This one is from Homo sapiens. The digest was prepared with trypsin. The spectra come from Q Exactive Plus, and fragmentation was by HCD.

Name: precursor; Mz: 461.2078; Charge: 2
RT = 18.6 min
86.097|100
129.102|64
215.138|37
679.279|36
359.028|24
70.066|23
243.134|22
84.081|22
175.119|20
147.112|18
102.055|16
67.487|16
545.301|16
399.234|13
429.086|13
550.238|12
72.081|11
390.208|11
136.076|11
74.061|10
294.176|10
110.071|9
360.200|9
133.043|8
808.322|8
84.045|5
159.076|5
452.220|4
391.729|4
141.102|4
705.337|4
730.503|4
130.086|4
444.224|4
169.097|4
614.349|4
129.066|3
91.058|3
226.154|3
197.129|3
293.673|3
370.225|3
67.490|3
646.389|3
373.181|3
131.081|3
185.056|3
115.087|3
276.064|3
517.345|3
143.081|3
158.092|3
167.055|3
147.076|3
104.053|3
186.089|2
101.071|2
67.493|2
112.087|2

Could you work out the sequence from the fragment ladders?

Precursor neutral mass is 920.401 Da (m/z 461.2078, charge state 2+).

y ions in order from the C-terminus, measured from water plus a proton (19.018):
y1 175.119: +156.101 = R
y3 390.208: +215.089 = a gap that could be N + T, or Q + S
y4 550.238: +160.030 = C(+57.02)
y5 679.279: +129.041 = E
y6 808.322: +129.043 = E
Intact peptide (MH+) less the final y ion: 113.09 = L/I

Putting the steps together: LEEC(cam)[215.089]R. This is not a full sequence. Read L as L or I.

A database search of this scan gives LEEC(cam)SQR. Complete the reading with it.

- SQ: calculated 215.091, observed 215.089
The whole peptide comes to 920.402 Da, against 920.401 measured.

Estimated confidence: 0.99
Peaks accounted for: 175.119 y1 +R, 390.208 y3 +SQ, 550.238 y4 +C(cam), 679.279 y5 +E, 808.322 y6 +E, 243.134 b2 +LE, 158.092 y1-NH3, 373.181 y3-NH3, 215.138 a2, 84.045 imm E-H2O, 86.097 imm L/I, 101.071 imm Q, 102.055 imm E, 112.087 imm R-NH3, 133.043 imm C(cam)